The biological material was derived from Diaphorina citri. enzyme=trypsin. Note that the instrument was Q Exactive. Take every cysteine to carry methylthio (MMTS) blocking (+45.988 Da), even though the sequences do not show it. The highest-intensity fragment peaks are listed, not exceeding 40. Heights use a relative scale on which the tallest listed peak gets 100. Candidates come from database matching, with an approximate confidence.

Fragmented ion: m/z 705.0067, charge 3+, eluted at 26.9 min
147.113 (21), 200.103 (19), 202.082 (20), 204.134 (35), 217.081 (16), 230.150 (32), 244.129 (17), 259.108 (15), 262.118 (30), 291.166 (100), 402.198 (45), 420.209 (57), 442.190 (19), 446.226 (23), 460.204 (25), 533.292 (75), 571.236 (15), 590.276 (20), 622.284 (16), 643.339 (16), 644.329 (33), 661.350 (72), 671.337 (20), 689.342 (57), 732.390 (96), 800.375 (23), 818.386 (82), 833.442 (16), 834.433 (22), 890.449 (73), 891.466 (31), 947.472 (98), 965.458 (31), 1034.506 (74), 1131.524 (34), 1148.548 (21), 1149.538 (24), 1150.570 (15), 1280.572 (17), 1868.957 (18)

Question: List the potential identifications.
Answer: TKTDSGVEFNSGGTAQLESGK
Confidence: secure
Lower-ranked matches: nothing close

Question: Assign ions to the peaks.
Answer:
- 147.11: y1+
- 204.13: y2+
- 291.17: y3+
- 420.21: y4+
- 533.29: y5+
- 661.35: y6+
- 732.39: y7+
- 833.44: y8+
- 890.45: y9+
- 947.47: y10+
- 1034.51: y11+
- 1148.55: y12+
- 230.15: b2+
- 446.23: b4+
- 590.28: b6+
- 689.34: b7+
- 818.39: b8+
- 965.46: b9+
- 1280.57: b13+
- 402.20: y4-H2O+
- 643.34: y6-H2O+
- 644.33: y6-NH3+
- 1131.52: y12-NH3+
- 671.34: b7-H2O+
- 800.38: b8-H2O+
- 200.10: int(AQ)
- 202.08: int(NS)
- 217.08: int(TD)
- 244.13: int(SGV)
- 262.12: int(FN)

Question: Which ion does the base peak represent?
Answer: m/z 291.166 is due to y3+, that is, the last 3 residues (SGK), charge 1+.

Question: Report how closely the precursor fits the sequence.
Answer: Calculated m/z: 705.0063; error: +0.6 ppm.

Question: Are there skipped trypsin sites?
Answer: 1 (after K2).

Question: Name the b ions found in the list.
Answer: b2, b4, b6, b7, b8, b9 and b13.